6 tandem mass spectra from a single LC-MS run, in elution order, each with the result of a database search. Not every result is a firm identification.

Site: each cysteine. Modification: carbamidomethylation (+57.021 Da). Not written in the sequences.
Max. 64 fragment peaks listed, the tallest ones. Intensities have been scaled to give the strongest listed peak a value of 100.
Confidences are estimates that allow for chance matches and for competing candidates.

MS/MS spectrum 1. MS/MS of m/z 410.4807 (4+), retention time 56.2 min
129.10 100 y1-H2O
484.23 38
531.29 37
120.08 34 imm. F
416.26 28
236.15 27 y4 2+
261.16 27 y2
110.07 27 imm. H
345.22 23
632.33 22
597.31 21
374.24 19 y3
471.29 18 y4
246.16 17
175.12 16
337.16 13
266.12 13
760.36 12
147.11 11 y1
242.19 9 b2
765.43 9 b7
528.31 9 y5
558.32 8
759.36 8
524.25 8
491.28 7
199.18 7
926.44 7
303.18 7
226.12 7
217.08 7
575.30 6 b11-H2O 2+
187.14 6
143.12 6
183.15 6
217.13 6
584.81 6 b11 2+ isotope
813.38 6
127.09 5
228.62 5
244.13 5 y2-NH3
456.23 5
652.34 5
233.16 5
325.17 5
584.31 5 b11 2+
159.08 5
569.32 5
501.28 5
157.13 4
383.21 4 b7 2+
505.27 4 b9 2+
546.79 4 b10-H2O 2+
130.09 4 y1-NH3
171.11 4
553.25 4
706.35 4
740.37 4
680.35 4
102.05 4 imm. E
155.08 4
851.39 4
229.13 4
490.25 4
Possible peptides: {"IKSGELHPFTGPINK picked at isotope +1": "99%"}
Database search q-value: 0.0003

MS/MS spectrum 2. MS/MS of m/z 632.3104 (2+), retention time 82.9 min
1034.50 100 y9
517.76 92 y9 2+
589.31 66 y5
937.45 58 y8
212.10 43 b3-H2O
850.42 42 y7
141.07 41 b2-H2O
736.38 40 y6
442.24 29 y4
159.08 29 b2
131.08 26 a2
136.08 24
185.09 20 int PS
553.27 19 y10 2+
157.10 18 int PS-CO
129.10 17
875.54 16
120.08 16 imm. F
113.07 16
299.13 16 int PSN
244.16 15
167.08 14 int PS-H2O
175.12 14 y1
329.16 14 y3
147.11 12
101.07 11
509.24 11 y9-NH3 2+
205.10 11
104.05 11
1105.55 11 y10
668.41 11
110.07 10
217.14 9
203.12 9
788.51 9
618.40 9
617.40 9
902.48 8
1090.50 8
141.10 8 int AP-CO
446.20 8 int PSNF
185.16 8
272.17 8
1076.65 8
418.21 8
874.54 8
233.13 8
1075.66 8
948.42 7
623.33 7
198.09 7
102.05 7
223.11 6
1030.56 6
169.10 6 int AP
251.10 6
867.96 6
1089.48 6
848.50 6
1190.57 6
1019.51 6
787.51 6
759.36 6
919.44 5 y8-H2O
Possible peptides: {"GTAPSNFFIN[Ammonia-loss]GR": "70%"}

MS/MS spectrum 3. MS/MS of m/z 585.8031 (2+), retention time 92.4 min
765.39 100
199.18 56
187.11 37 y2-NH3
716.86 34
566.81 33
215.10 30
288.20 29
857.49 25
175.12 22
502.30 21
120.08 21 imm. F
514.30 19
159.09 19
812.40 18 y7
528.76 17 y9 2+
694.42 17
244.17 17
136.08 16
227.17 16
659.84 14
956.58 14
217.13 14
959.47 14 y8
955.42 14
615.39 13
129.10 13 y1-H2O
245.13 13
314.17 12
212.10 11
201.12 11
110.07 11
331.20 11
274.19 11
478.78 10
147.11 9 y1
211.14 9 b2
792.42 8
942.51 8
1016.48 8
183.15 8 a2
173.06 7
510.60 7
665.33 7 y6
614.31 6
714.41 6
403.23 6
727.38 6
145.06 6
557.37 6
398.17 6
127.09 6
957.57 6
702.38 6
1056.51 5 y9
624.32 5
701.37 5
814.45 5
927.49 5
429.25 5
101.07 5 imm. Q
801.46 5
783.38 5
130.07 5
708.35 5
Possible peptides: {"IPFFTTQMGK picked at isotope +1": "99%"}
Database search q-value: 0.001

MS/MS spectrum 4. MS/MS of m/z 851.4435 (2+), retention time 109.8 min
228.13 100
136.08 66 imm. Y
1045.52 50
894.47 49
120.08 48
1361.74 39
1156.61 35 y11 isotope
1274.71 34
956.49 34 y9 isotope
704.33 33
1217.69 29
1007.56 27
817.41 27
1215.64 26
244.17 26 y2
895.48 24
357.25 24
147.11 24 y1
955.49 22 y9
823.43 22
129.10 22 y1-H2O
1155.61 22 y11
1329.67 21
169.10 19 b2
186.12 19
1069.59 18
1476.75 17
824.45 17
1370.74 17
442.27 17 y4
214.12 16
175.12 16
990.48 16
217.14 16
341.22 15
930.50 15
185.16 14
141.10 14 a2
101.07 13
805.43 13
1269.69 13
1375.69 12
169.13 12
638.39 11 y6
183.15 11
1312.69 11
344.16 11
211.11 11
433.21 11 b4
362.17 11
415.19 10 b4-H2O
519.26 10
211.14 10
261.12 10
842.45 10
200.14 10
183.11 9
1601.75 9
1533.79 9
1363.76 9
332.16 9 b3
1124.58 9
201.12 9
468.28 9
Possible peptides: {"APYTLSLGEMPVPTPK picked at isotope +1": "90%"}
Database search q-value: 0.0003

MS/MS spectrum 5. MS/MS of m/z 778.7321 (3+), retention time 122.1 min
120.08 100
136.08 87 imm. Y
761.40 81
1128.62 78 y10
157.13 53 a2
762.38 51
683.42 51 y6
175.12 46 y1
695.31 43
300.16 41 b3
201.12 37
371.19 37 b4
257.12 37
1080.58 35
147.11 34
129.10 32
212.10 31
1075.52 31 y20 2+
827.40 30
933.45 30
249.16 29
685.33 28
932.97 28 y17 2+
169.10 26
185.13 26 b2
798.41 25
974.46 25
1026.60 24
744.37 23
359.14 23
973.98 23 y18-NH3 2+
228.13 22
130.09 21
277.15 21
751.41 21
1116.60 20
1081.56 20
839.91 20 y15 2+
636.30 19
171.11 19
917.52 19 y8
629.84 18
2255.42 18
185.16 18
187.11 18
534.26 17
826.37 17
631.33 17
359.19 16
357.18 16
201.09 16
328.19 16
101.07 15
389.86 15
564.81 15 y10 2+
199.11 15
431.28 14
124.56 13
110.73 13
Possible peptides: {"ALDAVSVGDNLLPNYAPLNALR with a calcium ion in place of two protons (+37.947 Da) (unlocalised)": "40%"}

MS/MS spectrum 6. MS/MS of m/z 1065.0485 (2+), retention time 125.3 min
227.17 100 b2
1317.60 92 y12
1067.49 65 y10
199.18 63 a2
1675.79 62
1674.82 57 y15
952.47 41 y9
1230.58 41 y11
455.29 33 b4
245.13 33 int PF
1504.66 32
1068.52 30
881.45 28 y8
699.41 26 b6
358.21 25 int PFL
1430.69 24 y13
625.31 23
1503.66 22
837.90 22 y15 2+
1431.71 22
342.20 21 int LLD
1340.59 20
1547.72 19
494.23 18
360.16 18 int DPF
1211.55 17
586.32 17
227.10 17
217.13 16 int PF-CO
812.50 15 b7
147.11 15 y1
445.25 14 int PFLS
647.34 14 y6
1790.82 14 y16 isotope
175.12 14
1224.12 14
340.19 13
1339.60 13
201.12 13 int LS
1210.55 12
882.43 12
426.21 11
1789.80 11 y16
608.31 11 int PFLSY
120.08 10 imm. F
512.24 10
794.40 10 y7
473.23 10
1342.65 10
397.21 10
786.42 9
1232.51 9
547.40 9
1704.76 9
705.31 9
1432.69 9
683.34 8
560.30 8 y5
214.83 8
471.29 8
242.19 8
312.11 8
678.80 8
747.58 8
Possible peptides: {"ILLDPFLSYN[Deamidated]ASFSGQDIK": "99%"}
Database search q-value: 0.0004

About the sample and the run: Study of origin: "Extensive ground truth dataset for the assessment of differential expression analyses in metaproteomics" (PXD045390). FASP (pure cultures, matrix 1) or S-Trap (matrices 2, 3) lysis and tryptic digestion, C18 desalting; peptides mixed at defined ratios; 1 µg on 75 cm C18 nanoLC, 140 min gradient, Orbitrap Exploris 480 DDA top15. Proteolysis: trypsin. Peptides were fragmented with HCD and the spectra were recorded on Orbitrap Exploris 480.